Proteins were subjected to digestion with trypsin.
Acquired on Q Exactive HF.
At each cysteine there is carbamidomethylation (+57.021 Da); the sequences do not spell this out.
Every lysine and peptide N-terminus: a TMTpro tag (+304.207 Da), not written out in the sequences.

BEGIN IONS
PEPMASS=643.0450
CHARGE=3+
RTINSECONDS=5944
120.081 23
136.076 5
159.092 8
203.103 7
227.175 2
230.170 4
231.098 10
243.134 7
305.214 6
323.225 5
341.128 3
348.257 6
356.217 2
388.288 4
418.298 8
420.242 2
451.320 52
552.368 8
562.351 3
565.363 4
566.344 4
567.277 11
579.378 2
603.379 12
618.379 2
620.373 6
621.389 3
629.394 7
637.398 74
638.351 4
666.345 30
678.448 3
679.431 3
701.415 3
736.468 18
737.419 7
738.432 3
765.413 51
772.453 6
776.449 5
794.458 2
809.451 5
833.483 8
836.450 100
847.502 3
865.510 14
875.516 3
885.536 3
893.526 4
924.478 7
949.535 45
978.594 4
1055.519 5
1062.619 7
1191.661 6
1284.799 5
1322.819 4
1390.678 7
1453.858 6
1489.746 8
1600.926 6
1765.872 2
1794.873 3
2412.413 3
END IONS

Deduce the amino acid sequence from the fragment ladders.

Precursor: m/z 643.0450; charge: 3+; neutral mass: 1926.113 Da.

y ladder (C-terminus first), start = water + proton (19.018):
y1 451.320: +432.302 = K(+304.21)
y2 637.398: +186.078 = W
y3 736.468: +99.070 = V
y4 865.510: +129.042 = E
y5 978.594: +113.084 = L/I
Going from the last y ion to the whole peptide (MH+): 948.53 = a gap that this step does not resolve

b-ion series, N-terminus onward, starting at 1.007 (a proton):
b1 420.242: +419.235 = D with the terminal +304.21
b2 567.277: +147.035 = M(+15.99)
b3 666.345: +99.068 = V
b4 765.413: +99.068 = V
b5 836.450: +71.037 = A
b6 949.535: +113.085 = L/I
b7 1062.619: +113.084 = L/I
b8 1191.661: +129.042 = E
Going from the last b ion to the whole peptide (MH+ minus water): 717.45 = a gap that this step does not resolve

The peptide assignment is DM(ox)VVALLEVWK, for which the calculated mass is 1926.115 Da. The mass differences alone cannot distinguish L from I.

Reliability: 99%
Ion assignments:
451.320  y1
637.398  y2
736.468  y3
865.510  y4
978.594  y5
420.242  b1
567.277  b2
666.345  b3
765.413  b4
836.450  b5
949.535  b6
1062.619  b7
1191.661  b8
620.373  y2-NH3
847.502  y4-H2O
701.415  b4-CH4SO
772.453  b5-CH4SO
885.536  b6-CH4SO
638.351  a3
737.419  a4
227.175  internal LL
243.134  internal LE
356.217  internal LLE
159.092  imm(W)
305.214  intact tag